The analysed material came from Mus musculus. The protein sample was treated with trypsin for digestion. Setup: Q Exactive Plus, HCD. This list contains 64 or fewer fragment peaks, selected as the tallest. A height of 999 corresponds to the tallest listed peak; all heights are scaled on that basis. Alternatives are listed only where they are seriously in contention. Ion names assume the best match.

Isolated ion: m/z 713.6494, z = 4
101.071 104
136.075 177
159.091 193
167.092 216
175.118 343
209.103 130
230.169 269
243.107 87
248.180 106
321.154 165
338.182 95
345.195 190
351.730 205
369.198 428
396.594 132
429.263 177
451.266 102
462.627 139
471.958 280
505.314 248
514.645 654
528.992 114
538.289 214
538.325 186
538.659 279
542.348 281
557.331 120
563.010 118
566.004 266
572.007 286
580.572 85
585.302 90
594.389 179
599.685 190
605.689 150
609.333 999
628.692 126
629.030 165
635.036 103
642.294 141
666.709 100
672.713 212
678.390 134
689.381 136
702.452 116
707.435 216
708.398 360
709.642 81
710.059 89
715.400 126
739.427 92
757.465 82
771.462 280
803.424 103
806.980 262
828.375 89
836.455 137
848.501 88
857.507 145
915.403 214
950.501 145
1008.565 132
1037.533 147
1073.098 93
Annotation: y(1)+ (175.118); y(2)+ (338.182); y(3)+ (451.266); y(5)+ (609.333); y(6)+ (708.398); y(7)+ (836.455); y(8)+ (950.501); y(9)+ (1037.533); y(17)++++ (538.289); b(2)+ (702.452); b(2)++ (351.730); b(4)++ (594.389); b(4)+++ (396.594); b(6)++ (707.435); b(6)+++ (471.958); b(7)++ (771.462); b(7)+++ (514.645); b(8)++ (806.980); b(8)+++ (538.325); b(9)++ (857.507); b(9)+++ (572.007); b(10)+++ (605.689); b(12)++ (1008.565); b(12)+++ (672.713); b(13)+++ (715.400); y(2)-NH3+ (321.154); b(9)-H2O++ (848.501); internal NQ (243.107); immonium Q (101.071); immonium Y (136.075); tag ion (230.169); b(8)+++ iso1 (538.659)
Best match: (+229.16)-K(+229.16)DK(+229.16)QPEQATTSNQVASLYR
P(correct): 0.99
PTMs: a TMT 6/10/11-plex tag on the N-terminus, a TMT 6/10/11-plex tag on K1 and a TMT 6/10/11-plex tag on K3 | Formula: C115[13C]12H210N31[15N]3O39 | Theoretical neutral mass: 2850.5808 Da | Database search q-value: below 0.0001 | From protein: DNA ligase 1 (Lig1, P37913) | Location: 878-896 | Protein's organism: Mus musculus | Measured neutral mass: 2850.568 Da